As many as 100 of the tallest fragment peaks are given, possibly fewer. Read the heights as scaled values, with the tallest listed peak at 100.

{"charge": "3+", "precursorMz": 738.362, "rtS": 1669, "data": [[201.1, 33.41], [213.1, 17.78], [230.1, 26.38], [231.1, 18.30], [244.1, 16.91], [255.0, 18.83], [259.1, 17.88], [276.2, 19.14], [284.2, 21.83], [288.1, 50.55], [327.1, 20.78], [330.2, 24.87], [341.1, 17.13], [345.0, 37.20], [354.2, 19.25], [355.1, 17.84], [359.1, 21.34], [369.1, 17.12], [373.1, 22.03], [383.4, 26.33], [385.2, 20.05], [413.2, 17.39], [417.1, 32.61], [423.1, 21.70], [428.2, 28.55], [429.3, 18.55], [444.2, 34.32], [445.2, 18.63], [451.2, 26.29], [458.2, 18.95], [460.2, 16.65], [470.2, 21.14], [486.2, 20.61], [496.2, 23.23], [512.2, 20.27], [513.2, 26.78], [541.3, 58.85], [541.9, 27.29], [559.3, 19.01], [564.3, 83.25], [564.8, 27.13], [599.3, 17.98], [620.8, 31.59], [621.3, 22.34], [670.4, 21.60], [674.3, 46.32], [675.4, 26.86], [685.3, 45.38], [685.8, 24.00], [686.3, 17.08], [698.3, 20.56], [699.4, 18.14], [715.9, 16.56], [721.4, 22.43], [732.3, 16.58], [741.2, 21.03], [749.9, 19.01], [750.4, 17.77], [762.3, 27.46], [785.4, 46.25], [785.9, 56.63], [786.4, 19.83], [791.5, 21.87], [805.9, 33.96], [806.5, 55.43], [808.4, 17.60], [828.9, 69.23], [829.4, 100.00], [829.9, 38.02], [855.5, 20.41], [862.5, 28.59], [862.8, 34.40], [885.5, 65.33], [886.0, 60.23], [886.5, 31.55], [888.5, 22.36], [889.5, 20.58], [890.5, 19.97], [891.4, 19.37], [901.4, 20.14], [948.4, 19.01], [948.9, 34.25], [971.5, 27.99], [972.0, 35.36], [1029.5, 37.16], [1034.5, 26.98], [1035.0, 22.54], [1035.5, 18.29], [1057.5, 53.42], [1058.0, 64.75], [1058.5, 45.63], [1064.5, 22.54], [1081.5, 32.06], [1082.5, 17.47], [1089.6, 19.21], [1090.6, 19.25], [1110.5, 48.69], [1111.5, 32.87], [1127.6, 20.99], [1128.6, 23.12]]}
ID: VGDGDLSAEEIPENEVS(fo)LRR (favoured)
Peak assignments:
244.1 → a3
444.2 → y3 or b5
559.3 → y4
620.8 → y10^2
685.3 → y11^2
749.9 → y12^2
785.9 → y13^2
829.4 → y14^2
885.5 → y15^2 or b17^2
901.4 → y7
972.0 → y17^2
1058.0 → y19^2
1127.6 → y9

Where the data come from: The specimen is from Homo sapiens. The sample: strain: HEK293A; material: cells; genotype: co-transfected NTD-RRP1B and CTD-PP1g split TurboID; treatment: biotin labeling; time: 4 h biotin labeling; extract: streptavidin affinity purification, on-bead digestion. The enzyme used for digestion was trypsin. The instrument was LTQ Orbitrap, and the fragmentation method was HCD. Fragment m/z values are accurate only to about 0.5.